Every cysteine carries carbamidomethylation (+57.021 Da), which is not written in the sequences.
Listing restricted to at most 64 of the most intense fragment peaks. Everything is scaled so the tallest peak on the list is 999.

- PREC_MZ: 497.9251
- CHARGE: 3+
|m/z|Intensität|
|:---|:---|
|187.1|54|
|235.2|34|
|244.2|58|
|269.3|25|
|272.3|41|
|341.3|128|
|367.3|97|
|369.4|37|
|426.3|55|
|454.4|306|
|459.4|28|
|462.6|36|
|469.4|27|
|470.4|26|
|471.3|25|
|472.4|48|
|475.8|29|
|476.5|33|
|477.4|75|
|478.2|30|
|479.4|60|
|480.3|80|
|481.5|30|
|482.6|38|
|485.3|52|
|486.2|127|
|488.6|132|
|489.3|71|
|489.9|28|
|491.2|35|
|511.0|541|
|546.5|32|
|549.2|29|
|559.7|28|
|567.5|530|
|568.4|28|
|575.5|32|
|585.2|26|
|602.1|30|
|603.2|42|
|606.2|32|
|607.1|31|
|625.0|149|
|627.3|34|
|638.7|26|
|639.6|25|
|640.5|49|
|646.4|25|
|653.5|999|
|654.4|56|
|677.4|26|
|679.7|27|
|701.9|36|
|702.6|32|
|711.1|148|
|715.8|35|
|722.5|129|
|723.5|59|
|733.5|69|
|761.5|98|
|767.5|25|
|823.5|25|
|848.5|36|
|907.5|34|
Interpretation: ADGDILPGICVHPK
ID confidence: 99%
Chemical formula: C65H106N18O20S
Intensity explained: 56%
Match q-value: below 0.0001
Precursor neutral mass: 1490.753 Da
Peak labels: 187.1 b2 | 341.3 y9+++ or b4-H2O | 454.4 y8++ | 480.3 y4 | 481.5 y4 M+1 | 511.0 y9++ | 567.5 y10++ | 625.0 y11++ or b12++ | 653.5 y12++ | 711.1 y13++ | 907.5 y8

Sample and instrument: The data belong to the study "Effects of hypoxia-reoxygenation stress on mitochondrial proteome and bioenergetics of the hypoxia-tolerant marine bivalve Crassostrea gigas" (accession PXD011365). The sample analysed here came from Magallana gigas. The peptides come from proteins digested with trypsin. Fragment tolerance: 0.5 m/z.